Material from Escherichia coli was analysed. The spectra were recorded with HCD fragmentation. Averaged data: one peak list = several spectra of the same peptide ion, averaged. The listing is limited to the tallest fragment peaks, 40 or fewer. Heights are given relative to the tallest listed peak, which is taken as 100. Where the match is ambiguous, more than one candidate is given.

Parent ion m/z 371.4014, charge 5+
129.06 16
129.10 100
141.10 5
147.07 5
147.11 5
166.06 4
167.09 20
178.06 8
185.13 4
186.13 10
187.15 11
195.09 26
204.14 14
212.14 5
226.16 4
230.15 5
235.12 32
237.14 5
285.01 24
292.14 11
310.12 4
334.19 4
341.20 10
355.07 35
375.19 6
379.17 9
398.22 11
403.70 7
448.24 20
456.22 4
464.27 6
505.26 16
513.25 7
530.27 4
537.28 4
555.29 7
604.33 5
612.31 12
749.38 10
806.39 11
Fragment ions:
147.11  y1
204.14  y2
341.20  y3
456.22  y4
555.29  y5
749.38  y6
375.19  y6++
806.39  y7
403.70  y7++
230.15  b2
464.27  b4
129.10  y1-H2O
186.13  y2-H2O
537.28  y5-H2O
530.27  y10-H2O++
212.14  b2-H2O
Peptide matches:
1) TKPHVNVGTIGH(cam)VDHGK: about even
2) TKPHVNVGTIGHVDH(cam)GK: about even
3) TKPHVNVGTIGHVD(cam)HGK: less likely
Same sequence; the site is what is uncertain.